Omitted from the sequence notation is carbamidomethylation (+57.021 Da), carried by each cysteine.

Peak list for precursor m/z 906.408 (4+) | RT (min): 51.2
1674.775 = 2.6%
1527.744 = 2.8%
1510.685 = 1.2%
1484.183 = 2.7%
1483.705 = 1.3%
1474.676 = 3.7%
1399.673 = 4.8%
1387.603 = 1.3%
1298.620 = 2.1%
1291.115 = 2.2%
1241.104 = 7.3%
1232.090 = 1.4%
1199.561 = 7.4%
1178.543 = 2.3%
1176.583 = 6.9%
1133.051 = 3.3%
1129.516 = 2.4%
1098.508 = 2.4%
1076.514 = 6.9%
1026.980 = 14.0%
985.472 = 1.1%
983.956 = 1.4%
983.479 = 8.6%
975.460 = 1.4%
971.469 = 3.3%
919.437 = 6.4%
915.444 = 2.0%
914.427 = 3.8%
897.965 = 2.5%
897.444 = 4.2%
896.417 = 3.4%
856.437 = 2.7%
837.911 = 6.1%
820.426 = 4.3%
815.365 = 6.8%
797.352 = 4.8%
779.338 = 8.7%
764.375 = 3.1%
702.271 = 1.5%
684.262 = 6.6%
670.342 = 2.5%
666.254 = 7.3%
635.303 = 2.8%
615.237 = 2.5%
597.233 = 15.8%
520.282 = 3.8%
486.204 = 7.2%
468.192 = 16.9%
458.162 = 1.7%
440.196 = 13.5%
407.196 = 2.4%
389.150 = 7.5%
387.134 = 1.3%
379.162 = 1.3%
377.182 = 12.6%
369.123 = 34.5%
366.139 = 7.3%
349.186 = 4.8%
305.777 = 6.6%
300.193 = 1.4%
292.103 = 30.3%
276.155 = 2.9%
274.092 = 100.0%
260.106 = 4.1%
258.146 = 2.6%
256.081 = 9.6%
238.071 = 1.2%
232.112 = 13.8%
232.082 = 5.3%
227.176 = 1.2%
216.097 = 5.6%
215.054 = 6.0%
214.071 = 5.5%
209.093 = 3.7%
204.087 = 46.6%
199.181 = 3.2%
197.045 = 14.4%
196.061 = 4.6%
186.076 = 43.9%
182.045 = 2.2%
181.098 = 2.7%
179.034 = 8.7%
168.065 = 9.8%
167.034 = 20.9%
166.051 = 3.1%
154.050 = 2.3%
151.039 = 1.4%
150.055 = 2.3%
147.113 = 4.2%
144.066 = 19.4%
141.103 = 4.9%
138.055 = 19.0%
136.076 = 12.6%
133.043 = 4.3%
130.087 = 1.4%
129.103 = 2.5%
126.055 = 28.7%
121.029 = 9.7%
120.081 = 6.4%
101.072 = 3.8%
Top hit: EPCVESLVSQYFQTVTDYGKDLMEK, carrying O-linked sugar of composition HexNAc1Hex1NeuAc1 (+656.228 Da) at an undetermined site
Match confidence: 90%
Neutral mass: 3621.603 Da
Ions assigned: 274.092 = ox NeuAc-H2O; 204.087 = ox HexNAc; 186.076 = ox HexNAc-H2O; 369.123 = b3-H2O; 292.103 = ox NeuAc; 144.066 = ox HexNAc fragment; 138.055 = ox HexNAc fragment; 468.192 = b4-H2O; 597.233 = b5-H2O; 1026.980 = y17++; 232.112 = int(CV-CO); 377.182 = int(FQT); 136.076 = Y immonium; 168.065 = ox HexNAc-2H2O; 983.479 = y8; 389.150 = int(CVE); 1199.561 = y10; 1241.104 = y21++; 366.139 = ox HexHexNAc; 486.204 = b4; 1176.583 = y20++; 1076.514 = y18++; 815.365 = b7; 684.262 = b6-H2O; 919.437 = y15++; 120.081 = F immonium; 837.911 = y14++; 216.097 = int(SQ); 1399.673 = y12; 349.186 = int(YGK); 797.352 = b7-H2O; 133.043 = C(cam) immonium; 820.426 = y7; 147.113 = y1; 260.106 = int(CV); 520.282 = y4; 101.072 = Q immonium; 914.427 = b8; 209.093 = b2-H2O; 896.417 = b8-H2O; 1133.051 = y19++; 764.375 = y13++; 276.155 = y2; 1527.744 = y13; 635.303 = y5; 1674.775 = y14; 258.146 = y2-H2O; 129.103 = y1-H2O; 615.237 = b5; 407.196 = y3; 1098.508 = y9; 1129.516 = b10; 1298.620 = y11; 702.271 = b6; 1232.090 = y21-H2O++; 130.087 = y1-NH3; 300.193 = int(SLV); 1483.705 = Y0++; 387.134 = b3; 379.162 = int(SQY); 1510.685 = y13-NH3

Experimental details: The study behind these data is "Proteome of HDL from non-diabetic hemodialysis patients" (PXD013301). Material from Homo sapiens was analysed. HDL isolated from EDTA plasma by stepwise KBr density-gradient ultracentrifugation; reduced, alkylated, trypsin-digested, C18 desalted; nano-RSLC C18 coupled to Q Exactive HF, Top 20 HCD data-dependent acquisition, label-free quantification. The sample: material: HDL from plasma; clinical group: healthy control (potential kidney donor). Digested with trypsin.